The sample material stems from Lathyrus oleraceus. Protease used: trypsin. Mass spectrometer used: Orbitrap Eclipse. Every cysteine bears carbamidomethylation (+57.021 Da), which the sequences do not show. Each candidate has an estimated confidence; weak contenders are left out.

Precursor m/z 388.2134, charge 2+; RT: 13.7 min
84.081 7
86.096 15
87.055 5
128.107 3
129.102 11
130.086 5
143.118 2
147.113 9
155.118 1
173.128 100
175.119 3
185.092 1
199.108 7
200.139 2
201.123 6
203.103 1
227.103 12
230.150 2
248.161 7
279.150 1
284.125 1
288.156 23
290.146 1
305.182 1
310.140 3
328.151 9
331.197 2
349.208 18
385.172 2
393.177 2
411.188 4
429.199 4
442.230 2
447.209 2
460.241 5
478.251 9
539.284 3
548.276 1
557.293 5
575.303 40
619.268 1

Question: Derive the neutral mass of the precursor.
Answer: 774.412 Da. Working: subtract the proton mass 1.00728 from the m/z, then multiply by 2.

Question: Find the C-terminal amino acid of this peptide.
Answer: Lysine [K].

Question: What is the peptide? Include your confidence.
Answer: SLPETTK
Assignment confidence: firm
Other possibilities: none in contention

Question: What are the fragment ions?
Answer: K-NH3 immonium 84.081, L/I immonium 86.096, y1-H2O 129.102, y1-NH3 130.086, y1 147.113, a2 173.128, internal-TT-H2O 185.092, internal-PE-CO 199.108, b2 201.123, internal-TT 203.103, internal-PE 227.103, y2-H2O 230.150, y2 248.161, y5-H2O(2+) 279.150, y5(2+) 288.156, internal-PET-H2O 310.140, internal-PET 328.151, y3-H2O 331.197, y3 349.208, internal-PETT 429.199, y4-H2O 460.241, y4 478.251, y5-H2O 557.293, y5 575.303

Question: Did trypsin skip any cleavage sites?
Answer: None.

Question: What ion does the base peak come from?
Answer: The peak at m/z 173.128 is the ion a2, which here means the first 2 residues (SL), charge 1+, minus CO.